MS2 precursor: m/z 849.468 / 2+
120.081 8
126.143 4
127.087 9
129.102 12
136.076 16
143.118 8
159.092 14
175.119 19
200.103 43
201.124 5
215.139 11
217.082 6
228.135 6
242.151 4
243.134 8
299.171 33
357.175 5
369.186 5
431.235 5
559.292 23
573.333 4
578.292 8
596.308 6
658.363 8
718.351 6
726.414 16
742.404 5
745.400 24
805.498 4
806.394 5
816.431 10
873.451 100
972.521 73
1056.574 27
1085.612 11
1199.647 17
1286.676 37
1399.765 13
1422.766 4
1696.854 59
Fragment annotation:
y1 175.119
b2 200.103
int IS 201.124
int QV 228.135
b3 299.171
y4 431.235
y6 559.292
b6-NH3 596.308
y7 658.363
b7 726.414
y8 745.400
y9 816.431
y10 873.451
y11 972.521
y12 1085.612
y13 1199.647
y14 1286.676
y15 1399.765
Match: AQVISNLVGASVGAAGQR - 99%
Explained intensity: 66%
Protein match: Methylmalonate-semialdehyde dehydrogenase [acylating] (mmsA, P28810)
Residues whose order the peaks leave open: A1-Q2, G13-A14, A15-Q17

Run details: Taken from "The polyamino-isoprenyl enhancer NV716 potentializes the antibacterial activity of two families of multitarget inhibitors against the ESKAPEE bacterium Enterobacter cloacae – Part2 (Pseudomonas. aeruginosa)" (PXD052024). The sample analysed here came from Pseudomonas aeruginosa BWHPSA046. Recorded for this sample: strain: PAO1; material: total cell lysate; extract: streptavidin enrichment of desthiobiotin-clicked proteins. The digesting enzyme was trypsin. Measured on Q Exactive Plus. Where isotope peaks gave a fragment's charge, it was converted to its singly charged m/z.